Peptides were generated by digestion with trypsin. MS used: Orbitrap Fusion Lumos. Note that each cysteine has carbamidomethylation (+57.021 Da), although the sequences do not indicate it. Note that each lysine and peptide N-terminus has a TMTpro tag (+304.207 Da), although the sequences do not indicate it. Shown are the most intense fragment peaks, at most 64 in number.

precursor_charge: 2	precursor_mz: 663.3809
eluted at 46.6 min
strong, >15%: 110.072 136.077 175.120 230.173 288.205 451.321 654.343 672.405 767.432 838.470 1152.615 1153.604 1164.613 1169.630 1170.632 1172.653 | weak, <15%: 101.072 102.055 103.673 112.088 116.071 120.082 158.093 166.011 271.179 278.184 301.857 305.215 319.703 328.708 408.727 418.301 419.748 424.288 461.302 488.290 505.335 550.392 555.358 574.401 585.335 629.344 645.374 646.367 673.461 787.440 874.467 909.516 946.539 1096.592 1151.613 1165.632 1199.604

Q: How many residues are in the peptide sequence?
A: 9 residues in total.

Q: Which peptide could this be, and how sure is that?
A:
  FSDLAAELR 90%

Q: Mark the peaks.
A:
- 175.120: y1
- 672.405: y6
- 288.205: y2
- 654.343: b3
- 767.432: b4
- 838.470: b5
- 158.093: y1-NH3
- 120.082: F immonium
- 305.215: whole tag
- 271.179: y2-NH3
- 787.440: y7
- 424.288: a1
- 1151.613: b8
- 488.290: y4
- 874.467: y8
- 909.516: b6
- 102.055: E immonium
- 112.088: R-NH3 immonium

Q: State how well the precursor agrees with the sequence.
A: Theoretical m/z = 663.3729, thus error = +12.1 ppm.

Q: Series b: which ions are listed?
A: b3, b4, b5, b6 and b8.

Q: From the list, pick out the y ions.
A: y1, y2, y4, y6, y7 and y8.